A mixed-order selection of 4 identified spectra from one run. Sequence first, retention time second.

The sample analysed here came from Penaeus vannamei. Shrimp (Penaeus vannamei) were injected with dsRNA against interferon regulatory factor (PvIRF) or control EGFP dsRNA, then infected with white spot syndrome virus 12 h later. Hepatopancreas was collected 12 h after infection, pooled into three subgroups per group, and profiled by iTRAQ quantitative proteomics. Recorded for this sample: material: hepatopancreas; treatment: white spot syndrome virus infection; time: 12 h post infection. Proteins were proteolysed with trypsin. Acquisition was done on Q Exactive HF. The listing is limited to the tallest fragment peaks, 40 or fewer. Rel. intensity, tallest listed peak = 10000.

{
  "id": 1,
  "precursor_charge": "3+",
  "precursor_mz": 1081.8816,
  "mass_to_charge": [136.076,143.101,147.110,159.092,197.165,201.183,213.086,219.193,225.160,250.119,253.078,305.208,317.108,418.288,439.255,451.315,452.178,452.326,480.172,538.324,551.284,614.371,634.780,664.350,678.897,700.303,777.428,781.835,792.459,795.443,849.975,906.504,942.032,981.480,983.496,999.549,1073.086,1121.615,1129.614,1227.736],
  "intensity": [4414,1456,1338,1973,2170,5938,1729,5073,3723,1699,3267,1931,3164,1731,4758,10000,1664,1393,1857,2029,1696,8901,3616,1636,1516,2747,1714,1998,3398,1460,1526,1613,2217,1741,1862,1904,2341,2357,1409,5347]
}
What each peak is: 451.315 [y1] | 1227.736 [y8] | 614.371 [y8^2] | 678.897 [y9^2] | 792.459 [y11^2] | 849.975 [y12^2] | 906.504 [y13^2] | 942.032 [y14^2] | 999.549 [y15^2] | 1073.086 [y16^2] | 1129.614 [y17^2] | 317.108 [b3] | 480.172 [b4] | 452.178 [a4] | 136.076 [immonium Y]
Rank 1: SDNYEFETLFDALDNIEPPTRPLDK[+304.2054], probability 90%
tR = 56.0 min

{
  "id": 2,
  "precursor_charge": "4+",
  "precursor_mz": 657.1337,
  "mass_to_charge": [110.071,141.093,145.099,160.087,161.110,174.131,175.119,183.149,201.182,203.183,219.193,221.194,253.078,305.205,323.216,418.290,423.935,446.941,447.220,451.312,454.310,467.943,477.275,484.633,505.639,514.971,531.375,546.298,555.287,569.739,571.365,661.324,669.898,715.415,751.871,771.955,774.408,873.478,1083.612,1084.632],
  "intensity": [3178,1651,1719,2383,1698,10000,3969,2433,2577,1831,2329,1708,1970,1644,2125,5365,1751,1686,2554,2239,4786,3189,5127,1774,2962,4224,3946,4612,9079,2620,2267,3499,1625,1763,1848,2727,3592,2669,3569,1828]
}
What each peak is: 175.119 [y1] | 546.298 [y5] | 661.324 [y6] | 774.408 [y7] | 873.478 [y8] | 1083.612 [y10] | 454.310 [b3^2] | 571.365 [b5^2] | 423.935 [b6^3] | 715.415 [b7^2] | 477.275 [b7^3] | 771.955 [b8^2] | 514.971 [b8^3] | 110.071 [immonium H]
Rank 1: [+304.2054]-GIK[+304.2054]PHQC[+57.0215]LPIVLDVGTNR, probability 99%
tR = 40.0 min

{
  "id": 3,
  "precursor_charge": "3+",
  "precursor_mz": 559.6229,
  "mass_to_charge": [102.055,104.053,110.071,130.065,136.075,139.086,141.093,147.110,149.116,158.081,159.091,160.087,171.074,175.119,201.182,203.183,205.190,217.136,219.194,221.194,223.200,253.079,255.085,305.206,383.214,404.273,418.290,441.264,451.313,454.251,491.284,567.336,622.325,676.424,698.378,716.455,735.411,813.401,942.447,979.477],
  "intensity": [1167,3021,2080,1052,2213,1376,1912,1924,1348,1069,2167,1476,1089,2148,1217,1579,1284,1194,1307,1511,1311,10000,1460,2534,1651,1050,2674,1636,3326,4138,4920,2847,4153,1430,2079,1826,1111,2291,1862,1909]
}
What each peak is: 175.119 [y1] | 383.214 [y3] | 454.251 [y4] | 567.336 [y5] | 698.378 [y6] | 813.401 [y7] | 942.447 [y8] | 491.284 [b1] | 622.325 [b2] | 735.411 [b3] | 979.477 [b5] | 102.055 [immonium E] | 104.053 [immonium M] | 110.071 [immonium H] | 159.091 [immonium W]
Rank 1: [+304.2054]-WMLEDMLAHAR, probability 99%
tR = 53.3 min

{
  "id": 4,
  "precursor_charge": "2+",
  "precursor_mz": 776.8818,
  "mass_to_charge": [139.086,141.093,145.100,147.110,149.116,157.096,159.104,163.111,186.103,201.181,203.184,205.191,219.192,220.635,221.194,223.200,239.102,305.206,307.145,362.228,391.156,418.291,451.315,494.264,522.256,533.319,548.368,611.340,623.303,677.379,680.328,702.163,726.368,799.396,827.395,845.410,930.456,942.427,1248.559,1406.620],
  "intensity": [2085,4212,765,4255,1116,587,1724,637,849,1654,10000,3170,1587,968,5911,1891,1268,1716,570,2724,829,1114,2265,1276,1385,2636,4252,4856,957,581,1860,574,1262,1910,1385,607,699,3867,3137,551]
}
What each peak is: 451.315 [y1] | 611.340 [y2] | 726.368 [y3] | 930.456 [y5] | 362.228 [b1] | 522.256 [b2] | 623.303 [b3] | 680.328 [b4] | 827.395 [b5] | 942.427 [b6] | 494.264 [a2] | 799.396 [a5]
Rank 1: [+304.2054]-GC[+57.0215]TGFN[+0.9840]C[+57.0215]K[+304.2054], probability 99%
tR = 23.5 min